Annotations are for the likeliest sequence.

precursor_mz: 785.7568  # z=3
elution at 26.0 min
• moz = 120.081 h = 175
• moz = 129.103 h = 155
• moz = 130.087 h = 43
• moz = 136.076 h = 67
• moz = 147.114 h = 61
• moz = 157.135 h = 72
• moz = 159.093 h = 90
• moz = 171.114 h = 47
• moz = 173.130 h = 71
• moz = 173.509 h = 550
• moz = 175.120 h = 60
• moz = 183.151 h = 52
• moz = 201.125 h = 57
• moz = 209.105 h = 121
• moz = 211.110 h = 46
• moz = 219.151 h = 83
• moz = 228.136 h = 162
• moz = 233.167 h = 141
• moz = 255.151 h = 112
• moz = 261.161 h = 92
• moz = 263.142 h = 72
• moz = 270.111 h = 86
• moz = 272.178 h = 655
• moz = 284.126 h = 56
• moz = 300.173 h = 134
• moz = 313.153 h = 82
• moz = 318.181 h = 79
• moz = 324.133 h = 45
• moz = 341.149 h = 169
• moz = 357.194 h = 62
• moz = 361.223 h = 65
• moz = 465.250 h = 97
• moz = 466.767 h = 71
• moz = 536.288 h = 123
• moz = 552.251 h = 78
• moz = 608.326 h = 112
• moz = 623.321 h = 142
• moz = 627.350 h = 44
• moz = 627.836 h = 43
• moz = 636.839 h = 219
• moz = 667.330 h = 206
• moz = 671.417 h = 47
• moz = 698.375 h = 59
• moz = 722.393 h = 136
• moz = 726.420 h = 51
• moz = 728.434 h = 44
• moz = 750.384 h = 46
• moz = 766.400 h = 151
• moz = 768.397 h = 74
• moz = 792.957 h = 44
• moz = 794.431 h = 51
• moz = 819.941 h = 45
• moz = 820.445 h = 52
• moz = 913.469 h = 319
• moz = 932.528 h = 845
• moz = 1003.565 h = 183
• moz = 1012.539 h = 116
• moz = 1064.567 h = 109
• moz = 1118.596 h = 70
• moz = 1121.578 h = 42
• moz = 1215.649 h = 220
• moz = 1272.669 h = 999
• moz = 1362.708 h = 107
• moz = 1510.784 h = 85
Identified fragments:
147.114  y1
261.161  y3
318.181  y4
465.250  y5
536.288  y6
667.330  y7
766.400  y8
913.469  y9
1012.539  y10
1510.784  y15
819.941  y16^2
1064.567  y21^2
1121.578  y22^2
228.136  b2
129.103  y1-H2O
130.087  y1-NH3
211.110  b2-NH3
120.081  imm(F)
820.445  y16^2+i
Rank 1: INSSTTIKPTATQVFVMAFGGGK
Confidence in the match: 99%
Next best: n/a
Mods: none
Formula: C105H171N27O32S
Calculated mass: 2354.2304 Da
Matched intensity: 25%
Organism: Saccharomyces cerevisiae
Neutral mass: 2354.249 Da
Residues whose order the peaks leave open: S3-I7, P9-Q13

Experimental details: Source species: Saccharomyces cerevisiae. Freeze-dried yeast cells lysed in SDS buffer with heat and sonication, SP3 trypsin digestion; nanoflow C18 reversed-phase LC (26 min gradient) on Orbitrap Fusion, DDA, label-free (MaxQuant LFQ). Cleavage enzyme: trypsin. Which fragmentation method? HCD.